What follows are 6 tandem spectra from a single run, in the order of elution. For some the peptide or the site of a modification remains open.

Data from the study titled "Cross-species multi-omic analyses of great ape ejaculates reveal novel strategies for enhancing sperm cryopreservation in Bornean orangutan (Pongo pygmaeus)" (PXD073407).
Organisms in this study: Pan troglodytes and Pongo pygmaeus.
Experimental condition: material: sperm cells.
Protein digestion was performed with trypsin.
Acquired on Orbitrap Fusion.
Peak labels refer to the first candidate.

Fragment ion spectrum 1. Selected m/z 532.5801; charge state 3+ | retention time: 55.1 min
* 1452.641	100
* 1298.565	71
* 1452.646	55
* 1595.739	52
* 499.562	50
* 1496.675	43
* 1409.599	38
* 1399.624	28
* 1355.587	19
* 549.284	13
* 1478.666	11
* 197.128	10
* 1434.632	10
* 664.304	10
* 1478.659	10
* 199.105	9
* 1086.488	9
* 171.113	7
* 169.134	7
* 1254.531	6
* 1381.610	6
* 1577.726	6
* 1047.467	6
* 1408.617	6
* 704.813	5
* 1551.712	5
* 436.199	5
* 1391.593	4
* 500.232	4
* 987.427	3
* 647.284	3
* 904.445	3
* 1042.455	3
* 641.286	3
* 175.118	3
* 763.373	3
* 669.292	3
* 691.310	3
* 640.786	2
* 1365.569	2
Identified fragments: -
Proposed sequence: unknown

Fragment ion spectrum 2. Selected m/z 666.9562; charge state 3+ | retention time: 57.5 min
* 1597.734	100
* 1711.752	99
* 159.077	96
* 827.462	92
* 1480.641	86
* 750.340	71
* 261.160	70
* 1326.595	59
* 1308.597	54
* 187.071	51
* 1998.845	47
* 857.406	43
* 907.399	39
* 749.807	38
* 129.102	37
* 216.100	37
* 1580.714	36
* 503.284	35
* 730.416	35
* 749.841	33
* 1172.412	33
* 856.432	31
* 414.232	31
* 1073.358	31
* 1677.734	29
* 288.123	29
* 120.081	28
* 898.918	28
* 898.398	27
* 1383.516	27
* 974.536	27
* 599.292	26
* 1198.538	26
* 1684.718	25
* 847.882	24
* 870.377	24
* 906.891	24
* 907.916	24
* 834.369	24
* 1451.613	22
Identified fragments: -
Proposed sequence: unassigned

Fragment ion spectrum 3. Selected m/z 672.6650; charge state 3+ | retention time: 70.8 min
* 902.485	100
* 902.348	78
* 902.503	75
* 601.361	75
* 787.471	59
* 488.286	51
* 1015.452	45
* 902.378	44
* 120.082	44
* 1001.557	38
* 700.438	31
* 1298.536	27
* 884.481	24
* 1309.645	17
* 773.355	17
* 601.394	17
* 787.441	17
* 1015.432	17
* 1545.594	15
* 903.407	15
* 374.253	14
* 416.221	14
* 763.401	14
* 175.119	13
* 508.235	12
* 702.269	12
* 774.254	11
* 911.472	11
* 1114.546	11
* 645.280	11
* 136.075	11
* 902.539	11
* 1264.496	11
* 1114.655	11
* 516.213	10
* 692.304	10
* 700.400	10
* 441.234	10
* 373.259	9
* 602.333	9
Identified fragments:
mz,ion
175.119,y1 +R
373.259,y3 +VV
488.286,y4 +D
601.361,y5 +L
700.438,y6 +V
787.471,y7 +S
902.503,y8 +D
1001.557,y9 +V
1114.655,y10 +L
516.213,b4
902.378,b8
1015.452,b9 +L
508.235,b9^2+
884.481,y8-H2O
136.075,imm. Y
Proposed sequence: GH(+57.02)YTEGAELVDSVLDVVR
Assignment confidence: about even, 40%
Other possibilities: GHYTEGAE(+57.02)LVDSVLDVVR (less likely, 15%); GHYTE(+57.02)GAELVDSVLDVVR (less likely, 15%); another sequence or form (less likely, 30%)

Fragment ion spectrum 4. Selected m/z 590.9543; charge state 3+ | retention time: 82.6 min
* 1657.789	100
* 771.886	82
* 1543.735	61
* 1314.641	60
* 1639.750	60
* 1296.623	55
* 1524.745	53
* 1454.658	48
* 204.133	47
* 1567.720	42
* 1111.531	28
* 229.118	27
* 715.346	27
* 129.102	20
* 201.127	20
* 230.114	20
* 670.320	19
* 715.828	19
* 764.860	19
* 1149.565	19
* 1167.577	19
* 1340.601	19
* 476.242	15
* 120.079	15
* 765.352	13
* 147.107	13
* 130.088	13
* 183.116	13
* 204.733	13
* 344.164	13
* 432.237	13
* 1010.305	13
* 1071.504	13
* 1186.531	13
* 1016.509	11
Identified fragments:
mz,ion
204.133,y2 +GK
1167.577,y10
1314.641,y11 +F
715.346,y12^2+ +D
771.886,y13^2+ +L
1657.789,y14 +D
229.118,b2 +LD
1567.720,b13
129.102,y1-H2O
130.088,y1-NH3
1149.565,y10-H2O
1296.623,y11-H2O
1524.745,y13-H2O
1639.750,y14-H2O
201.127,a2
120.079,imm. F
Proposed sequence: LDLDFPNLPYLLDGK + a calcium ion in place of two protons (+37.947 Da) (site open)
Assignment confidence: about even, 40%
Other possibilities: another sequence or form (about even, 60%)

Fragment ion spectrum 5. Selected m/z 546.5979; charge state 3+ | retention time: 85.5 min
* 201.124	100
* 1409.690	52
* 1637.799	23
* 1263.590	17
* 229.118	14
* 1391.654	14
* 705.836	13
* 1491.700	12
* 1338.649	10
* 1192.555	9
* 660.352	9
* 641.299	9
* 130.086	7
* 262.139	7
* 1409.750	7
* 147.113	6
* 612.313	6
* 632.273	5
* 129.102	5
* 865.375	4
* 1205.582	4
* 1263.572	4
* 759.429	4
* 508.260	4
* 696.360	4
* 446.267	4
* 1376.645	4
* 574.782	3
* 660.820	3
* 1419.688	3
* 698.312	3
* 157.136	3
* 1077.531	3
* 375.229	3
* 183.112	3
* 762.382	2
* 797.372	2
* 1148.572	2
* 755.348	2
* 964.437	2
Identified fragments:
mz,ion
147.113,y1 +K
262.139,y2 +D
375.229,y3 +L
446.267,y4 +A
698.312,y6 +D(+37.95)V
797.372,y7 +V
612.313,y11^2+
1338.649,y12 +D
1409.690,y13 +A
508.260,y14^3+ +L
229.118,b2 +DL
1192.555,b11
1263.572,b12 +A
1376.645,b13 +L
1491.700,b14 +D
129.102,y1-H2O
130.086,y1-NH3
1077.531,y10-NH3
660.820,y12-H2O^2+
1391.654,y13-H2O
201.124,a2
1637.799,precursor
Proposed sequence: DLADELALVDVALDK plus a calcium ion in place of two protons (+37.947 Da), site not determined
Assignment confidence: highly likely, 90%
Source protein: L-lactate dehydrogenase (CK820_G0005636, A0A2J8P4T8) | Organism: Pan troglodytes

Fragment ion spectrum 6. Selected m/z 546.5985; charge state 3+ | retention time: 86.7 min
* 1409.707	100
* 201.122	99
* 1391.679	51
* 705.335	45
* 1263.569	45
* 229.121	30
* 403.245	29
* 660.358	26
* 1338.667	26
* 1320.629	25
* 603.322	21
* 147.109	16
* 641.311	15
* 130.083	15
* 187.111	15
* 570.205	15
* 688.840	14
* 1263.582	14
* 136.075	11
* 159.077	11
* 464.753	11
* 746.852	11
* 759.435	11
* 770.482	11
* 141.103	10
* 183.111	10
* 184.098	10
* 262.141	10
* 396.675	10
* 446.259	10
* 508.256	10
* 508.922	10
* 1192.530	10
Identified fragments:
mz,ion
262.141,y2 +DK
446.259,y4 +AL
660.358,y6 +DV
759.435,y7 +V
1338.667,y12
1409.707,y13 +A
705.335,y13^2+
229.121,b2 +DL
1192.530,b11
1263.582,b12 +A
1320.629,y12-H2O
1391.679,y13-H2O
201.122,a2
Proposed sequence: DLADELALVDVALDK plus a calcium ion in place of two protons (+37.947 Da), site not determined
Assignment confidence: highly likely, 90%
Source protein: L-lactate dehydrogenase (CK820_G0005636, A0A2J8P4T8) | Organism: Pan troglodytes